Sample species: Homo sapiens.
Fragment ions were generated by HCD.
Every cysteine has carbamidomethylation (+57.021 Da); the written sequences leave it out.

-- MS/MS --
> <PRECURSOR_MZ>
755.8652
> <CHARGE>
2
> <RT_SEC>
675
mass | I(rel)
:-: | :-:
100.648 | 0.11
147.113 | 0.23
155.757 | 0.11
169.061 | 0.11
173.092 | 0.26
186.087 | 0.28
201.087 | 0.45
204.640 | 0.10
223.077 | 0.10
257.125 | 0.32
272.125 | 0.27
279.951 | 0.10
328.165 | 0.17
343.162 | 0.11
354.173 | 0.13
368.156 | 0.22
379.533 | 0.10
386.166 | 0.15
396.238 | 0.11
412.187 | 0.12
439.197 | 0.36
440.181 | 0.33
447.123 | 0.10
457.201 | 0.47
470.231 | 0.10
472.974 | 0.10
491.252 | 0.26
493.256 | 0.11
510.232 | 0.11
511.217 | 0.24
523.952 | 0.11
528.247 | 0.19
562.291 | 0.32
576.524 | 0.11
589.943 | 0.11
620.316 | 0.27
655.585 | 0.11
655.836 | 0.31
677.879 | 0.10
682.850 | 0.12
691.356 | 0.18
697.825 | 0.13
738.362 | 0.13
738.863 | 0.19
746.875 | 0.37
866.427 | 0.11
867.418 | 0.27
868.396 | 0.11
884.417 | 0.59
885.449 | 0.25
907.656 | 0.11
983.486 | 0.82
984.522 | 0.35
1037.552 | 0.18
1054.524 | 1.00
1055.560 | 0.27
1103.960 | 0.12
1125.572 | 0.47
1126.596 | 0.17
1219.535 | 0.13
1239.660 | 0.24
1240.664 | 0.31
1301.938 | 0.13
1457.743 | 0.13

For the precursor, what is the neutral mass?
In daltons, 1509.716, from (m/z − 1.00728) × 2.

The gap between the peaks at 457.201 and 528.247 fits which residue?
Taking the difference yields 71.046, in agreement with alanine (A), residue mass 71.037.

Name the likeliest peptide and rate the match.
{"EAANAAVQGHASQEK": "99%"}

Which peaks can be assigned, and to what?
ion	m/z
y1	147.11
y4	491.25
y5	562.29
y8	884.42
y9	983.49
y10	1054.52
y11	1125.57
y12^2	620.32
y13^2	655.84
y14^2	691.36
b2	201.09
b3	272.13
b4	386.17
b5	457.20
b6	528.25
y7-18	738.36
y8-18	866.43
b4-18	368.16
b5-18	439.20
b5-17	440.18
b6-18	510.23
b6-17	511.22
a2	173.09
p-18^2	746.88
int. AN	186.09
int. AAN	257.13
int. AANA	328.17

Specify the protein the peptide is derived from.
Talin-1 (TLN1, Q9Y490), residues 2409 to 2423.